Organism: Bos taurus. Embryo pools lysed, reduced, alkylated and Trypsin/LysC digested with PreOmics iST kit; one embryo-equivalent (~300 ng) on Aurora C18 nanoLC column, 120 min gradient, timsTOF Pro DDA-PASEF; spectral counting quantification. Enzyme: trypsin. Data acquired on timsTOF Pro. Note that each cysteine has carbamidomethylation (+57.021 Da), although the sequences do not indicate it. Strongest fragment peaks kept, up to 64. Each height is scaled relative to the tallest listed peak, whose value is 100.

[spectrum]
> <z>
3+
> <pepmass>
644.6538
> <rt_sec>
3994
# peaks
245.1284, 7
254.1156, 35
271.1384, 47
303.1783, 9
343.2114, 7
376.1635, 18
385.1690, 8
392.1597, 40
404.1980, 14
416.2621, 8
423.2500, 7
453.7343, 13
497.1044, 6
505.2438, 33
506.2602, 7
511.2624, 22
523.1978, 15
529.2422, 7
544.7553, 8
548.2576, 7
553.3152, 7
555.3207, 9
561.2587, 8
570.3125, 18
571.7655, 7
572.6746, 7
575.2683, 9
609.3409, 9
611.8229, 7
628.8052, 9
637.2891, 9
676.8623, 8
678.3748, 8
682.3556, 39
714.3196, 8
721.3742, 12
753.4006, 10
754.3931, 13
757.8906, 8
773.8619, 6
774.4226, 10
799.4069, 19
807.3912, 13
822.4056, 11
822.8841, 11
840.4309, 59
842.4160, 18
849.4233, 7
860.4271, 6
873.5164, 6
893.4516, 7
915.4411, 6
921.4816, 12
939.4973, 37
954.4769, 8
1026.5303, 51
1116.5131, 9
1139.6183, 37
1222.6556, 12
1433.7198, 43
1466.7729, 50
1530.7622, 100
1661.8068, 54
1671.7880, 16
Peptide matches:
* NGVM[Oxidation]PFMLSVSAEHLQR [55%]
* NGVMPFM[Oxidation]LSVSAEHLQR [40%]
The fragments leave the site open.
Protein's organism: Bos taurus
Assignments for the leading candidate:
y2: 303.1783
y3: 416.2621
y4: 553.3152
y5: 682.3556
y6: 753.4006
y7: 840.4309
y8: 939.4973
y9: 1026.5303
y10: 1139.6183
y10^2: 570.3125
y13^2: 757.8906
y14: 1661.8068
b3: 271.1384
y7-H2O: 822.4056
y8-H2O: 921.4816
y14-NH3^2: 822.8841
b3-NH3: 254.1156
b8-CH4SO: 842.4160
int PF: 245.1284
int M[Oxidation]PF: 392.1597